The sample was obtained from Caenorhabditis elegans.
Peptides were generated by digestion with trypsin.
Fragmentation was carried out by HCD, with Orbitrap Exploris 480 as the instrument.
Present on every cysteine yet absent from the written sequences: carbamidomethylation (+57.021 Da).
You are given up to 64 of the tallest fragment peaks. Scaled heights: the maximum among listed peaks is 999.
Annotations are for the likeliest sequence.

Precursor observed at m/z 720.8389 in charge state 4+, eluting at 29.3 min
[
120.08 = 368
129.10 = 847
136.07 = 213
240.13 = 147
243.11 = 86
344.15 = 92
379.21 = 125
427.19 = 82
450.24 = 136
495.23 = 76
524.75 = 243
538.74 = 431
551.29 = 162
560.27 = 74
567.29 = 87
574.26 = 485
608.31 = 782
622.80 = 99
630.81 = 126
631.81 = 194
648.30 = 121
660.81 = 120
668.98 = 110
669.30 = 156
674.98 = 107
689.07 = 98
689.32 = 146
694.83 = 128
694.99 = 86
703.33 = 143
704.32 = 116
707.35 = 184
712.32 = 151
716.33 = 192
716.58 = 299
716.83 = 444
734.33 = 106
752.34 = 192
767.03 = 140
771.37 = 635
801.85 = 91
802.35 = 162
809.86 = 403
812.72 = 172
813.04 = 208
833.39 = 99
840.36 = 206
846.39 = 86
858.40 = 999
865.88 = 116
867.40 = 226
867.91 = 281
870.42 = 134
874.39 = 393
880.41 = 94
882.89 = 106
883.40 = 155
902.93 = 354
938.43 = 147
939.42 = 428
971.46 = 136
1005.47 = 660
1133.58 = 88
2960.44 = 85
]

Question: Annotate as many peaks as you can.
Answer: 379.21 y3 +GFR, 450.24 y4 +A, 551.29 y5 +T, 608.31 y6 +G, 771.37 y7 +Y, 858.40 y8 +S, 1005.47 y9 +F, 1133.58 y10 +K, 567.29 y10 2+, 631.81 y11 2+ +E, 689.32 y12 2+ +D, 867.40 y15 2+ +IQD, 902.93 y16 2+ +A, 971.46 y17 2+ +H, 767.03 y21 3+, 812.72 y22 3+ +H, 846.39 y23 3+ +T, 243.11 b3 +AGN, 344.15 b4 +T, 669.30 b7 +THS, 840.36 b9 +GN, 939.42 b10 +V, 538.74 b11 2+ +H, 574.26 b12 2+ +A, 630.81 b13 2+ +I, 694.83 b14 2+ +Q, 752.34 b15 2+ +D, 809.86 b16 2+ +D, 874.39 b17 2+ +E, 938.43 b18 2+ +K, 674.98 b19 3+ +F, 622.80 y11-H2O 2+, 801.85 y14-H2O 2+, 802.35 y14-NH3 2+, 427.19 b5-H2O, 865.88 b17-NH3 2+, 716.33 precursor-H2O 4+, 716.58 precursor-NH3 4+, 120.08 imm(F), 136.07 imm(Y), 716.83 precursor-NH3 4+ iso1, 867.91 y15 2+ iso1

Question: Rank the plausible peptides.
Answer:
  AGNTTHSGNVHAIQDDEKFSYGTAGFR (0.99)

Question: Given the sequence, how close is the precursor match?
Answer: By calculation the m/z is 720.8379, which means an error of +1.5 ppm.

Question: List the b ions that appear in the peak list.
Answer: b3, b4, b7, b9, b10, b11, b12, b13, b14, b15, b16, b17, b18 and b19.

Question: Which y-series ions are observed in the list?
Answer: y3, y4, y5, y6, y7, y8, y9, y10, y11, y12, y15, y16, y17, y21, y22 and y23.

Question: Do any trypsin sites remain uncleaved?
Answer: 1, after K18.